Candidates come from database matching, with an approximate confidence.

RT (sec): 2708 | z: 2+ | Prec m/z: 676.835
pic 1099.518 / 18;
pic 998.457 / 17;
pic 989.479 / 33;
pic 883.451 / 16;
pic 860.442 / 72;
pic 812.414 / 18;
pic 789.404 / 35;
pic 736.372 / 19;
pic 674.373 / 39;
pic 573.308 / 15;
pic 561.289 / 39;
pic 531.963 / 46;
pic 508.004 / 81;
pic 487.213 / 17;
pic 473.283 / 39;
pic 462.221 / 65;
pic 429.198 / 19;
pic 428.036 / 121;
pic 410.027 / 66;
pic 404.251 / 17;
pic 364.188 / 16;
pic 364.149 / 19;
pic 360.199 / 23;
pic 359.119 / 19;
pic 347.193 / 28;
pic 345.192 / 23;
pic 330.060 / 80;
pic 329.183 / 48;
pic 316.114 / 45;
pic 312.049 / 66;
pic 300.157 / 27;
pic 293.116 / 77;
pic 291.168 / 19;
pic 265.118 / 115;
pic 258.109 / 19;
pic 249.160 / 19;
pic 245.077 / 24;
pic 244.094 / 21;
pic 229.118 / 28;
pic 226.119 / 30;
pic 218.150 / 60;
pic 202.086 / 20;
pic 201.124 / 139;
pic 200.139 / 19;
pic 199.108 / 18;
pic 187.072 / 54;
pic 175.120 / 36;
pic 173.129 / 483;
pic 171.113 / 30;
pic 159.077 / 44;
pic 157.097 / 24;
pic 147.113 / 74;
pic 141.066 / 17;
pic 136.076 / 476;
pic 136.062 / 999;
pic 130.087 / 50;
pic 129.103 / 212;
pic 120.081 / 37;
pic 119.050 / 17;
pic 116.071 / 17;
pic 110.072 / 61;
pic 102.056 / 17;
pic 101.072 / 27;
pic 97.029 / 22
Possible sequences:
1) SLYEADLVDEAK | high
PTMs: none
Intensity explained: 45%
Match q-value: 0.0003
Precursor neutral mass: 1351.655 Da
Order not fixed by the main ion series: S1-L2
Peak annotations:
mz,ion
102.056,Imm-E
129.103,y1-H2O
130.087,y1-NH3
136.076,Imm-Y
147.113,y1
173.129,a2
200.139,y2-H2O
201.124,b2
218.150,y2
300.157,internal-ADL
316.114,internal-EAD
329.183,y3-H2O
347.193,y3
364.149,internal-YEA
364.188,b3
429.198,internal-EADL
462.221,y4
561.289,y5
674.373,y6
789.404,y7
860.442,y8
989.479,y9

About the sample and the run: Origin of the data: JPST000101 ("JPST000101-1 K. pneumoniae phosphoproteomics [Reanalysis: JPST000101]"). The sample under study is from Klebsiella pneumoniae. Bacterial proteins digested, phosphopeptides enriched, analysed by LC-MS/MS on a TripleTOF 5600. Conditions of this sample: extract: phosphopeptide enrichment. For digestion, trypsin was used. The instrument in this experiment was TripleTOF 5600.